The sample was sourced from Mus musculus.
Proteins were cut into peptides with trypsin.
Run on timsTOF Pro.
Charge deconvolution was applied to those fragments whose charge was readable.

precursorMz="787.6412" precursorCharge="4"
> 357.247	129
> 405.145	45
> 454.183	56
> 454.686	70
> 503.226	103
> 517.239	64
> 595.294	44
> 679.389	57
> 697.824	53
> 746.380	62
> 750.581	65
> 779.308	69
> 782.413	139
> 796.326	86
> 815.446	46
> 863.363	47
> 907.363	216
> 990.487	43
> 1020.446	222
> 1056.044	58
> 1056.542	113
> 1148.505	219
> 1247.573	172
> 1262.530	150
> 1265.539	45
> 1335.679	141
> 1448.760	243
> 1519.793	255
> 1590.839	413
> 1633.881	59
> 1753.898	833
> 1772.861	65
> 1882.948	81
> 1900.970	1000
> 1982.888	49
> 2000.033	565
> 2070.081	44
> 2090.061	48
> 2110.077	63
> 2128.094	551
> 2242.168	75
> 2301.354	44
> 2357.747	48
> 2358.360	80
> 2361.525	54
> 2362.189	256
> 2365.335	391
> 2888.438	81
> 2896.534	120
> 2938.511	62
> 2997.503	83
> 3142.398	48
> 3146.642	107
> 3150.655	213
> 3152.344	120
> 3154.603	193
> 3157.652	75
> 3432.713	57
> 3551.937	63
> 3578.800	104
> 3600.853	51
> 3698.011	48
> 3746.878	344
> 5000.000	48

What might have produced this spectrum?
VC[Carbamidomethyl]TAAEM[Oxidation]QLQVFYAALDQIYHGQHPLK (prob. 99%)

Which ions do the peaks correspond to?
y16 1900.97, y15 1753.90, y17 2000.03, y18 2128.09, y14 1590.84, y13 1519.79, y12 1448.76, b9 1020.45, b10 1148.51, b8 907.36, b11 1247.57, y11 1335.68, y3 357.25, y18-NH3++ isotope 1056.54, b5 503.23, y25 2888.44, y16-H2O 1882.95, b7 779.31, internal-M[Oxidation]QLQ 517.24, y18-H2O 2110.08, y18-NH3++ 1056.04, y6 679.39, internal-EM[Oxidation]Q 405.15

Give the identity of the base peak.
At m/z 1900.970 the ion is y16, which denotes the last 16 residues (FYAALDQIYHGQHPLK), charge 1+.

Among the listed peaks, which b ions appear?
b5, b7, b8, b9, b10 and b11.

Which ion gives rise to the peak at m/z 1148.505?
Ion b10 is the peak at m/z 1148.505: the first 10 residues (VCTAAEMQLQ), charge 1+.

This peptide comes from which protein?
Mitochondrial intermediate peptidase (Mipep, A6H611), residues 565 to 591.